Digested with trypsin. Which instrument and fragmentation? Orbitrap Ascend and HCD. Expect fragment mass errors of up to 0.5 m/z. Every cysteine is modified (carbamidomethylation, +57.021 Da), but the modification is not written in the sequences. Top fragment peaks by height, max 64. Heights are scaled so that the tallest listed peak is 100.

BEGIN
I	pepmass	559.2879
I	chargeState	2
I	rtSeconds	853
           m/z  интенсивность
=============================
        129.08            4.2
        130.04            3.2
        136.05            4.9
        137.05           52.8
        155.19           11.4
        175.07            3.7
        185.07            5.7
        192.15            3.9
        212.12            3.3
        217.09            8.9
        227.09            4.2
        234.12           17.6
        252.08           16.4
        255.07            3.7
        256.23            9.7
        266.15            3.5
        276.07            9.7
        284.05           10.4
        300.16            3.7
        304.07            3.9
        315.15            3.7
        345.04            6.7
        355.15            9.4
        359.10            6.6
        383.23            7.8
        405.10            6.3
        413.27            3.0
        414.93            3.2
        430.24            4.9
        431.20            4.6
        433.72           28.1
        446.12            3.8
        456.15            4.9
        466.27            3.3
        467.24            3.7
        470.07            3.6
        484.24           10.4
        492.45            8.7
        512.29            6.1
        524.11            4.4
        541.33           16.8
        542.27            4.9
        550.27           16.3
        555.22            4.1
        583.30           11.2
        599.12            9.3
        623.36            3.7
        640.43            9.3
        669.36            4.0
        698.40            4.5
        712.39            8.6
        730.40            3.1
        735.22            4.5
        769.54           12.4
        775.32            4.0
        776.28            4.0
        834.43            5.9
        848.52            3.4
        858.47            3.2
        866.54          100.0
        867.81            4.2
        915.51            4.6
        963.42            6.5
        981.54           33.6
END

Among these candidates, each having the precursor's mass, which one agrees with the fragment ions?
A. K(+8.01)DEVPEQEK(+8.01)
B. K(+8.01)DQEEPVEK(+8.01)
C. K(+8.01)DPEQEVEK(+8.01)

C - K(+8.01)DPEQEVEK(+8.01). Matched b and y ion counts: 9 for A, 11 for B and 15 for C.

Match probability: 99%
Assignments: 137.05 -> y1-H2O, 155.19 -> y1, 234.12 -> b2-H2O, 252.08 -> b2, 266.15 -> y2-H2O, 284.05 -> y2, 383.23 -> y3, 433.72 -> y7²⁺, 512.29 -> y4, 550.27 -> prec-H2O²⁺, 623.36 -> y5-NH3, 640.43 -> y5, 769.54 -> y6, 834.43 -> b7, 848.52 -> y7-H2O, 866.54 -> y7, 981.54 -> y8